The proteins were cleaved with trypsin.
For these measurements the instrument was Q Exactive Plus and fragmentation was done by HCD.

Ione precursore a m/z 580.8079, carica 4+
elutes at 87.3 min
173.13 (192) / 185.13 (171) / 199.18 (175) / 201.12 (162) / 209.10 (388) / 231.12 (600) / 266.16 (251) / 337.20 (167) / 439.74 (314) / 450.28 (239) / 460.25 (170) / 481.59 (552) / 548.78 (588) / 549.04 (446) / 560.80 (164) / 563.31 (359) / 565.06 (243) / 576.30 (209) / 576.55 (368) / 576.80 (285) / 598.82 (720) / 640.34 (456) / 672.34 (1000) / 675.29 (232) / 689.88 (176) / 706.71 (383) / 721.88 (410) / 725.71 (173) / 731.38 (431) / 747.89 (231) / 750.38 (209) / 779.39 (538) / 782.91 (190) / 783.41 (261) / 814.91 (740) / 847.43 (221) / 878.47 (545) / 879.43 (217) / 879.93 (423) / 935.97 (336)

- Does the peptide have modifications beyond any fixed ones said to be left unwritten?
  Yes. What should be reported: oxidation on M10.

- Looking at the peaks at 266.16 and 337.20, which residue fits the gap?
  The gap amounts to 71.04; the matching residue is alanine (A) at residue mass 71.04.

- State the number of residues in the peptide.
  20 amino acid residues.

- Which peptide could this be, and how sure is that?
  KHALLEADVM[Oxidation]AHQDRIESIK, 0.99

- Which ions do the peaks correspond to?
  672.34 y11++ | 814.91 y14++ | 598.82 y10++ | 548.78 y19++++ | 481.59 y12+++ | 878.47 b8 | 779.39 y13++ | 640.34 y11-CH4SO++ | 549.04 y19++++ 13C | 731.38 y19+++ | 879.93 y15++ 13C | 721.88 y12++ | 209.10 internal-HA | 576.55 p-NH3++++ | 563.31 y9++ | 935.97 y16++ | 439.74 b8++ | 576.80 p-NH3++++ 13C | 783.41 y14-CH4SO++ 13C | 266.16 b2 | 450.28 b4 | 847.43 y15-CH4SO++ | 879.43 y15++ | 576.30 p-H2O++++ | 173.13 internal-SI-CO | 782.91 y14-CH4SO++ | 689.88 y12-CH4SO++ | 185.13 internal-AL | 337.20 b3 | 201.12 internal-SI